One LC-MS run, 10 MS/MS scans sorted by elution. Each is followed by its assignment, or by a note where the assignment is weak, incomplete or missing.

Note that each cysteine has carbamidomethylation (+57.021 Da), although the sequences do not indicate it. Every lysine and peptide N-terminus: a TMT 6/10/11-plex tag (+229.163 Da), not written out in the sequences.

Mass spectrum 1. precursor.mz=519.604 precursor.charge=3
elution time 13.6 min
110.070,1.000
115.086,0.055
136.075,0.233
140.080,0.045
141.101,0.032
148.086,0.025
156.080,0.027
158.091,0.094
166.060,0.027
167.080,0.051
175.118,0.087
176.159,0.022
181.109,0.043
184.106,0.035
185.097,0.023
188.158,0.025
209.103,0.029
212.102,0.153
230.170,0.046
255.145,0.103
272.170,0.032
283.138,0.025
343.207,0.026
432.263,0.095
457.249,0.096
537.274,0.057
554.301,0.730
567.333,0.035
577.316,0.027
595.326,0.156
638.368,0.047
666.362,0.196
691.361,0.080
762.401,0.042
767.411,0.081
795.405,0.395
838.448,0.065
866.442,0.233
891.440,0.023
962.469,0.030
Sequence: TTYAEAHPNAPR
Reliability: 0.99
Identified fragments: {"imm H": 110.07, "y5": 554.30, "b5": 795.41, "b6": 866.44, "imm Y": 136.08, "b4": 666.36, "b3": 595.33, "int PN": 212.10, "y2-NH3": 255.15, "y4": 457.25, "b2": 432.26, "y1-NH3": 158.09, "y1": 175.12, "a5": 767.41, "y6": 691.36, "a6": 838.45, "y5-NH3": 537.27, "a4": 638.37, "intact tag": 230.17, "int AH-CO": 181.11, "y7": 762.40, "a3": 567.33, "int PN-CO": 184.11, "y2": 272.17, "y9": 962.47, "int AH": 209.10, "b3-H2O": 577.32, "y3": 343.21, "int PNA": 283.14, "y8": 891.44}

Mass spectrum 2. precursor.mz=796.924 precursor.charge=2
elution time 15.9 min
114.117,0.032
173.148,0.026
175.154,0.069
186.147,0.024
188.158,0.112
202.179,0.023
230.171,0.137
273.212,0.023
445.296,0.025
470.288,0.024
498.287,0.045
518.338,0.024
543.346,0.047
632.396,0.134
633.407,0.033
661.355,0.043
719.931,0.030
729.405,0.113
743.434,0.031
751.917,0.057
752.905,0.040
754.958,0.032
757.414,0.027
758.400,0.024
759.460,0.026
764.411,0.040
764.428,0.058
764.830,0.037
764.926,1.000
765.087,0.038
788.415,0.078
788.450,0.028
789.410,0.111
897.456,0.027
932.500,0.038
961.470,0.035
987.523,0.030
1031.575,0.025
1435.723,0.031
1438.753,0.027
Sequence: AM(+15.99)NVNADNAAK
Reliability: 0.90
Identified fragments: {"p-CH4SO²⁺": 764.93, "intact tag": 230.17, "y4": 632.40, "y5-H2O": 729.41, "p-NH3²⁺": 788.42, "b3-CH4SO": 498.29, "b4": 661.36, "y7": 932.50, "b7": 961.47, "y8": 1031.58, "a1": 273.21}

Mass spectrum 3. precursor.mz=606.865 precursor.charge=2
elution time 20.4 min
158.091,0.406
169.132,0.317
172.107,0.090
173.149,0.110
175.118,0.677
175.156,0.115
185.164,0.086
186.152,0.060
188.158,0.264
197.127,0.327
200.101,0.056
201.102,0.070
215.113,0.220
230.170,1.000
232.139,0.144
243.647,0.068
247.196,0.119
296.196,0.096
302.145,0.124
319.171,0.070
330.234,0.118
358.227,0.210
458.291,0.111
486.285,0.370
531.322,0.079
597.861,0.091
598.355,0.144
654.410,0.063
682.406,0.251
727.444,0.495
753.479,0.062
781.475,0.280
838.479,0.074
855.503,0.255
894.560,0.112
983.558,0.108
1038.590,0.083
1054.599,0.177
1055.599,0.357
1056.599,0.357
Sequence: QQPVVISGR
Reliability: 0.99
Identified fragments: {"intact tag": 230.17, "y1": 175.12, "y7": 727.44, "y1-NH3": 158.09, "b2": 486.29, "int PV": 197.13, "int PV-CO": 169.13, "b5": 781.48, "y8": 855.50, "b4": 682.41, "y2-NH3": 215.11, "b1": 358.23, "y2": 232.14, "p-NH3²⁺": 598.36, "y3-NH3": 302.15, "a1": 330.23, "b6": 894.56, "a2": 458.29, "int PVV": 296.20, "p-H2O²⁺": 597.86, "y5": 531.32, "y8-NH3": 838.48, "y3": 319.17, "a4": 654.41, "a5": 753.48}

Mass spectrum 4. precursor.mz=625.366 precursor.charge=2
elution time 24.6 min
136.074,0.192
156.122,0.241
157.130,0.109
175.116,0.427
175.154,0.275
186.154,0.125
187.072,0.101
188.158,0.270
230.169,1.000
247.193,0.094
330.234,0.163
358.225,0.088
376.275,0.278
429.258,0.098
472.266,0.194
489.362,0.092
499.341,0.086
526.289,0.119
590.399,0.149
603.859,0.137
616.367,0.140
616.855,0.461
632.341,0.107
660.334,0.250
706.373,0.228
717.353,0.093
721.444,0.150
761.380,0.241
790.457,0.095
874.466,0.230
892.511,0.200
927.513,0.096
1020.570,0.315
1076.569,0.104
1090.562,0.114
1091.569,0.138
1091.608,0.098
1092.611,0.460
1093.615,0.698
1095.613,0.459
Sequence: QNGMTIK
Reliability: 0.99
Identified fragments: {"intact tag": 230.17, "p-NH3²⁺": 616.86, "y1": 376.28, "b4": 660.33, "b5": 761.38, "b6": 874.47, "y6": 892.51, "b2": 472.27, "a1": 330.23, "y4": 721.44, "y3": 590.40, "p-H2O²⁺": 616.37, "a4": 632.34, "y2": 489.36, "b1": 358.23}

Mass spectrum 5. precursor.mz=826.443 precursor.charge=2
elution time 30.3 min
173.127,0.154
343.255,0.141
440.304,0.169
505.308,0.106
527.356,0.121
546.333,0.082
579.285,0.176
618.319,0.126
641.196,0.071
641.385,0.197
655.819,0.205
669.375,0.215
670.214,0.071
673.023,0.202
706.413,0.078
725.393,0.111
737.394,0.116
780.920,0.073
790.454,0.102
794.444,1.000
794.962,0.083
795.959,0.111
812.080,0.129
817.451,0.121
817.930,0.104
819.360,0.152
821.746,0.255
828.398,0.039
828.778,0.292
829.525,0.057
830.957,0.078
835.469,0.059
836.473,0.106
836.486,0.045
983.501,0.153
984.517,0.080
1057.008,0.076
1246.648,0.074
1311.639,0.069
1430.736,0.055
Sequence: LPNDM(+15.99)PYAEK
Reliability: 0.99
Identified fragments: {"p-CH4SO²⁺": 794.44, "b4": 669.38, "b2": 440.30, "y6": 983.50, "b1": 343.26, "p-H2O²⁺": 817.45, "y2": 505.31, "y5": 836.47, "p-NH3²⁺": 817.93}

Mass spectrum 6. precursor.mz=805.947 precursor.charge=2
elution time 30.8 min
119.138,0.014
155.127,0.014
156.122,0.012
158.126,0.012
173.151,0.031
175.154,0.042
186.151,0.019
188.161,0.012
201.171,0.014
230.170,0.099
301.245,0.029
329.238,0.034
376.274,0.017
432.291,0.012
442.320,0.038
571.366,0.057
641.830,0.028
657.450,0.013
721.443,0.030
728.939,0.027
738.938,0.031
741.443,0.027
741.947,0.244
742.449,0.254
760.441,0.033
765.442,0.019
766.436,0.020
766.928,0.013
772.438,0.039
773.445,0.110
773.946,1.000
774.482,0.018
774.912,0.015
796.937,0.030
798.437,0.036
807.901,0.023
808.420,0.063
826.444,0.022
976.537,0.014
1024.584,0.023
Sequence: VIEGM(+15.99)DVVM(+15.99)K
Reliability: 0.90
Identified fragments: {"p-CH4SO²⁺": 773.95, "intact tag": 230.17, "b3": 571.37, "b2": 442.32, "b1": 329.24, "y4": 721.44, "p-H2O²⁺": 796.94, "a1": 301.25, "y9²⁺": 641.83, "b8-CH4SO": 1024.58, "b6-CH4SO": 826.44, "y1": 376.27, "y4-CH4SO": 657.45}

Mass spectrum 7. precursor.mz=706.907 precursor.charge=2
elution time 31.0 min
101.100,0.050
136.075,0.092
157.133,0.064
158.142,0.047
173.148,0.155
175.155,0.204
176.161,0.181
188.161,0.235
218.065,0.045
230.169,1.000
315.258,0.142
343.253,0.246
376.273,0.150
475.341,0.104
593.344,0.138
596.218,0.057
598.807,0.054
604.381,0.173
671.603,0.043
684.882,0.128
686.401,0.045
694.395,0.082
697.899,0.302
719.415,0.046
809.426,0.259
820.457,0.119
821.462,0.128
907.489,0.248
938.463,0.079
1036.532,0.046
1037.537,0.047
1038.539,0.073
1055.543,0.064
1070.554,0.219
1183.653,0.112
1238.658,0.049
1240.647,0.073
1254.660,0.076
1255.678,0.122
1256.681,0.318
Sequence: LYSTDEVK
Reliability: 0.99
Identified fragments: {"intact tag": 230.17, "p-H2O²⁺": 697.90, "b5": 809.43, "y6": 907.49, "b1": 343.25, "y7": 1070.55, "y3": 604.38, "y1": 376.27, "a1": 315.26, "b3": 593.34, "y5": 820.46, "y2": 475.34, "imm Y": 136.08, "b4": 694.40, "b6": 938.46, "b7": 1037.54, "y4": 719.42}

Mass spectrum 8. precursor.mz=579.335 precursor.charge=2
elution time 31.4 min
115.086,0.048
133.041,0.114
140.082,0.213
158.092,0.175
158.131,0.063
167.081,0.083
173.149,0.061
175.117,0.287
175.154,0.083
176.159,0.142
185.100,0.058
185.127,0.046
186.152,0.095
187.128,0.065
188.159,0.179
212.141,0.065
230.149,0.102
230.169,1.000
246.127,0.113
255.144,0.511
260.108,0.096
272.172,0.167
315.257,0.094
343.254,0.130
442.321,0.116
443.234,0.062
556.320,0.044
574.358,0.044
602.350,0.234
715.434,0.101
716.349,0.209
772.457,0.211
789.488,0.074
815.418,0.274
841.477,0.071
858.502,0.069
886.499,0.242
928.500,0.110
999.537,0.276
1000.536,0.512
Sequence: LVCIGNPR
Reliability: 0.99
Identified fragments: {"intact tag": 230.17, "y2-NH3": 255.14, "y1": 175.12, "y7": 815.42, "b6": 886.50, "b3": 602.35, "b5": 772.46, "y6": 716.35, "y1-NH3": 158.09, "y2": 272.17, "b1": 343.25, "b2": 442.32, "imm C(cam)": 133.04, "b4": 715.43, "int VC": 260.11, "a1": 315.26, "a6": 858.50, "y4": 443.23, "y5": 556.32, "a3": 574.36}

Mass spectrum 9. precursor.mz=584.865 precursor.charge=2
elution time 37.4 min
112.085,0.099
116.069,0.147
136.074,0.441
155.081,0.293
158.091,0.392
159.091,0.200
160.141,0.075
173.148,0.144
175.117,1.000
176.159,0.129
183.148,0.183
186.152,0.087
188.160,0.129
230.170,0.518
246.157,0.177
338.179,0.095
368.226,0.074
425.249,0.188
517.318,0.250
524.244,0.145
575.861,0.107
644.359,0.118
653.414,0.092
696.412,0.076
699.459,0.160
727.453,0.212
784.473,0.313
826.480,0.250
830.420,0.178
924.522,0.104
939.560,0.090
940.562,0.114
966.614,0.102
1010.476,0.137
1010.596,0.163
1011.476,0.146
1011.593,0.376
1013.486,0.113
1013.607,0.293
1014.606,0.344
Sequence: LSSPLGPLR
Reliability: 0.50
Other candidates: LSSPIGPLR [0.50]
Identified fragments, taking the likeliest candidate: {"y1": 175.12, "intact tag": 230.17, "y1-NH3": 158.09, "b6": 784.47, "y8": 826.48, "b3": 517.32, "b5": 727.45, "y4-NH3": 425.25, "a5": 699.46, "p-H2O²⁺": 575.86, "imm R-NH3": 112.09, "y3-NH3": 368.23}

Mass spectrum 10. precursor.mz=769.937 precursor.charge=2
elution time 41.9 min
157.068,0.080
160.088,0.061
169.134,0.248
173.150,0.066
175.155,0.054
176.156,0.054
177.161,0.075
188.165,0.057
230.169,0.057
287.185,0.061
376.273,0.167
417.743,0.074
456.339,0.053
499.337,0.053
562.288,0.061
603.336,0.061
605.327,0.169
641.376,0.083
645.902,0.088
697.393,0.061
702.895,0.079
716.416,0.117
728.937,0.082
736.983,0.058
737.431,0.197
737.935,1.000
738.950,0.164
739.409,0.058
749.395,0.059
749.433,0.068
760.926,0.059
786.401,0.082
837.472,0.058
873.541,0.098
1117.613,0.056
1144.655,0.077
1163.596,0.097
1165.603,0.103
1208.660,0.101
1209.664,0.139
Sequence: TPVNLFM(+15.99)DK
Reliability: 0.90
Identified fragments: {"p-CH4SO²⁺": 737.94, "b5-NH3": 737.43, "y1": 376.27, "y8 13C": 1209.66, "y8": 1208.66, "b8": 1163.60, "b4": 641.38, "y8-CH4SO": 1144.66, "p-H2O²⁺": 760.93, "intact tag": 230.17, "a3": 499.34}

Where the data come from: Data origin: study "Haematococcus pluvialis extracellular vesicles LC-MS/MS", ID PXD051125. EVs isolated from culture medium; proteins extracted with an exosome protein kit, reduced with DTT, alkylated with iodoacetamide, trypsin digested, C18 desalted, TMT labelled, HPLC fractionated, LC-MS/MS, MaxQuant. Peptides were generated by digestion with trypsin.